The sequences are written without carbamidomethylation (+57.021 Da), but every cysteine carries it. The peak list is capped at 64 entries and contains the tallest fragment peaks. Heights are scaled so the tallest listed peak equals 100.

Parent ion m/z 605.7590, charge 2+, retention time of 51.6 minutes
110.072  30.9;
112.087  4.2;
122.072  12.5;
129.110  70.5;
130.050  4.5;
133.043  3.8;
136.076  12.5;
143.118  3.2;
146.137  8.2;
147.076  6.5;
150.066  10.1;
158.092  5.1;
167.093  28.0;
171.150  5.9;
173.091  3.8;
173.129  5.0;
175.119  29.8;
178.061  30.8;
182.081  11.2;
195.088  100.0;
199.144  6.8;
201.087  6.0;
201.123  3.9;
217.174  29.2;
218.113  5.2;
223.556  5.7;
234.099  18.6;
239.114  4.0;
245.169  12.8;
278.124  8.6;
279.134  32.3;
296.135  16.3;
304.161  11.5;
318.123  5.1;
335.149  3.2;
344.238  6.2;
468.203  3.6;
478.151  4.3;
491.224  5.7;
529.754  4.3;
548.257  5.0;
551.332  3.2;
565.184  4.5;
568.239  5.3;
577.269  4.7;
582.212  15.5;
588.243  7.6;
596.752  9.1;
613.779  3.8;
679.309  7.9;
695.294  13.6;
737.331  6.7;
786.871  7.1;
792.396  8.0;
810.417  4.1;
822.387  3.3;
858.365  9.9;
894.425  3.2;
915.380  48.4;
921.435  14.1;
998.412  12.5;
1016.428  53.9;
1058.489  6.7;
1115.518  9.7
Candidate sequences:
* GHTGYLSCCR | firm, 99%
Formula: C48H75N17O16S2
Explained intensity: 52%
Bond coverage: 7 of 9
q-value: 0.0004
Neutral mass: 1209.503 Da
Termini: one end was not made by the enzyme
Order not fixed by the main ion series: G1-H2, S7-C8
Matched peaks: 175.119 (y(1)+) | 335.149 (y(2)+) | 582.212 (y(4)+) | 695.294 (y(5)+) | 858.365 (y(6)+) | 915.380 (y(7)+) | 1016.428 (y(8)+) | 195.088 (b(2)+) | 296.135 (b(3)+) | 158.092 (y(1)-NH3+) | 318.123 (y(2)-NH3+) | 478.151 (y(3)-NH3+) | 565.184 (y(4)-NH3+) | 998.412 (y(8)-H2O+) | 568.239 (y(9)-H2O++) | 278.124 (b(3)-H2O+) | 167.093 (a(2)+) | 596.752 (prec-H2O++) | 173.129 (LS-CO internal) | 201.123 (LS internal) | 239.114 (HT internal) | 110.072 (H immonium) | 112.087 (R-NH3 immonium) | 133.043 (C(cam) immonium) | 136.076 (Y immonium)

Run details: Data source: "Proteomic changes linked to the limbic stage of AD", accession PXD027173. Derived from Homo sapiens. Sample conditions: material: brain tissue, entorhinal cortex; clinical group: Alzheimer's disease (Braak stage III-IV); extract: NAS-d3 chemical acetylation, unenriched peptides (global proteome and acetylome). The enzyme used for digestion was trypsin. Acquisition: HCD on Q Exactive HF.